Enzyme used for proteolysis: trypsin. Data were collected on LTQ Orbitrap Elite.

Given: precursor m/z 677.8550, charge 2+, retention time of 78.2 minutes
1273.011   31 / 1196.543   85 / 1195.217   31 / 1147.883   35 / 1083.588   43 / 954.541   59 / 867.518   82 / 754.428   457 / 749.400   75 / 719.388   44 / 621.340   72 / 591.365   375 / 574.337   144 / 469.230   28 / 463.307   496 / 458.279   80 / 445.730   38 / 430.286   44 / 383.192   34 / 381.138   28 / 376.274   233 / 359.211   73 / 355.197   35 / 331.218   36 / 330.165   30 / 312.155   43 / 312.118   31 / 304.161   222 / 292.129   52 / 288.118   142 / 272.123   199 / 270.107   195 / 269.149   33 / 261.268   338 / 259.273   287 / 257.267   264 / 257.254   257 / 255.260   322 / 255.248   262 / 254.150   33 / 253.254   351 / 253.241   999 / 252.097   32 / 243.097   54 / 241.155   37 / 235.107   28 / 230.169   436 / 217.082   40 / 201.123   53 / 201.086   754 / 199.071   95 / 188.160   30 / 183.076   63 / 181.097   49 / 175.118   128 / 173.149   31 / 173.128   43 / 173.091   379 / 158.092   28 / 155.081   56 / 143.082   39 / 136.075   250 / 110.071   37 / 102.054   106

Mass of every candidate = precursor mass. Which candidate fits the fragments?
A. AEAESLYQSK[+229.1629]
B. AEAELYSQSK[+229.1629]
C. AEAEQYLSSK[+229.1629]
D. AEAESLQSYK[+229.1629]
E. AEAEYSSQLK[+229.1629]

The peptide is AEAESLYQSK[+229.1629] (A). Matched ions (b and y): 9 for A, 7 for B, 6 for C, 7 for D and 5 for E.

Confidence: high
Peaks accounted for:
y1 376.274
y2 463.307
y3 591.365
y4 754.428
y5 867.518
y6 954.541
y7 1083.588
b2 201.086
b3 272.123
y3-NH3 574.337
b2-H2O 183.076
a2 173.091
internal AES-H2O 270.107
internal AES 288.118
internal ESL-H2O 312.155
internal ESL 330.165
imm. E 102.054
imm. Y 136.075
tag ion 230.169